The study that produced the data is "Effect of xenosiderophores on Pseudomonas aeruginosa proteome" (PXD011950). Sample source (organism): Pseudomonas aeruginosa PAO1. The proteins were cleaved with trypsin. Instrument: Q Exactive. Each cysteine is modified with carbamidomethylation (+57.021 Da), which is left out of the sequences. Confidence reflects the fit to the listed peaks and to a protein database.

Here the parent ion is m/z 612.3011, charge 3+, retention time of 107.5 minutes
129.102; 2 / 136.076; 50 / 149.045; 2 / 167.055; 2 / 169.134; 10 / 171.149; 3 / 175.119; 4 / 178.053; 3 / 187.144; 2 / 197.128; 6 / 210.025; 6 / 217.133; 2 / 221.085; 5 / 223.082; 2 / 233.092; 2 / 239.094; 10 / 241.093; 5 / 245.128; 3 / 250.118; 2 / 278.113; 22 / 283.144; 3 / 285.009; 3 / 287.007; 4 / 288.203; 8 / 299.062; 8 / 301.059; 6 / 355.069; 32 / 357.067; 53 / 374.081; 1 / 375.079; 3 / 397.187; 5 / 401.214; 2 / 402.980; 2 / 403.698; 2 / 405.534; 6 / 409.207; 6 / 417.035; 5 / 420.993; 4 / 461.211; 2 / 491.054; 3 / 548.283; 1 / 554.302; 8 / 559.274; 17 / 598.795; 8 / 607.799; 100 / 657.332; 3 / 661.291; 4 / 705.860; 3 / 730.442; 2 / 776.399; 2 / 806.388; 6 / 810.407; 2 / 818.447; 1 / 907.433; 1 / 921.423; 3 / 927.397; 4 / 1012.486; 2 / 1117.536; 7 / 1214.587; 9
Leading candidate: GGYFPVPPVDHDHEIR, 99%
PTMs: none | Precursor mass error: +0.9 ppm | Intensity explained: 59% | Bonds covered: 10 of 15 | Species: Pseudomonas aeruginosa | Measured neutral mass: 1833.881 Da | Order taken from the database: G1-Y3, P8-V9, H11-D12, H13-E14
Annotated peaks: Imm-Y at 136.076, int(PV-28) at 169.134, y1 at 175.119, int(PV) at 197.128, int(FP-28) at 217.133, int(FP) at 245.128, a3 at 250.118, b3 at 278.113, y2 at 288.203, y6^2 at 403.698, int(PPVD) at 409.207, y7^2 at 461.211, y4 at 554.302, y9^2 at 559.274, y10-18^2 at 598.795, y10^2 at 607.799, y11^2 at 657.332, int(PPVDHD) at 661.291, y12^2 at 705.860, y6 at 806.388, y7 at 921.423, y9 at 1117.536, y10 at 1214.587